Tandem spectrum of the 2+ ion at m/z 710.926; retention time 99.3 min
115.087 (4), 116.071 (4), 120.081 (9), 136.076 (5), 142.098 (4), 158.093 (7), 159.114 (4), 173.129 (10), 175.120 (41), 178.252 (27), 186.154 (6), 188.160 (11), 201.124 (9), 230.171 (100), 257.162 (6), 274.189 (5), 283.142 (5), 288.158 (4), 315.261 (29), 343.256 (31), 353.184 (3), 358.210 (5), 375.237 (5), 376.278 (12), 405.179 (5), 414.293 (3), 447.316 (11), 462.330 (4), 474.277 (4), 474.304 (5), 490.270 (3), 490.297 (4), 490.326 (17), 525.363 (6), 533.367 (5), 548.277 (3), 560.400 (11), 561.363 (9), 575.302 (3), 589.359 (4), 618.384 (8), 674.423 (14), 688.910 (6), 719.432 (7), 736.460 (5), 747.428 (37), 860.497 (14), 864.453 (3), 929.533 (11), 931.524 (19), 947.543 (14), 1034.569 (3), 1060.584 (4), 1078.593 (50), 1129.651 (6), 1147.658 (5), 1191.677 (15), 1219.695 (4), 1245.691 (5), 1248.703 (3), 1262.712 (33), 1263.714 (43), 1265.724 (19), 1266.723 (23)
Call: (tmt)-IFAGELSVTVR
Est. probability: 0.99
Calculated mass: 1419.8289 Da
Explained intensity: 60%
From protein: ATP synthase subunit delta (atpH, B8FZ37)
Protein positions: 64-74
Observed mass: 1419.837 Da
Ion assignments:
* 120.08 = immonium F
* 158.09 = y1-17
* 173.13 = int. LS-28
* 175.12 = y1
* 201.12 = int. LS
* 230.17 = tag ion
* 257.16 = y2-17
* 274.19 = y2
* 288.16 = int. SVT
* 315.26 = a1
* 343.26 = b1
* 358.21 = y3-17
* 375.24 = y3
* 405.18 = int. FAGE
* 462.33 = a2
* 474.30 = y4
* 490.33 = b2
* 533.37 = a3
* 561.36 = b3
* 618.38 = b4
* 674.42 = y6
* 719.43 = a5
* 747.43 = b5
* 929.53 = b7-18
* 931.52 = y9
* 947.54 = b7
* 1060.58 = y10-18
* 1078.59 = y10
* 1129.65 = b9-18
* 1147.66 = b9

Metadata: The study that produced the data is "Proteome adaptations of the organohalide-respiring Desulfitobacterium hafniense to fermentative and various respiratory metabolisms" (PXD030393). In terms of species, the sample is from Desulfitobacterium hafniense DCB-2. Experimental condition: strain: DCB-2; material: cells; extract: OFF-Gel peptide fraction; fraction: 07. The sample was digested using trypsin. The measurements used Orbitrap Fusion Lumos as the mass spectrometer and HCD for fragmentation.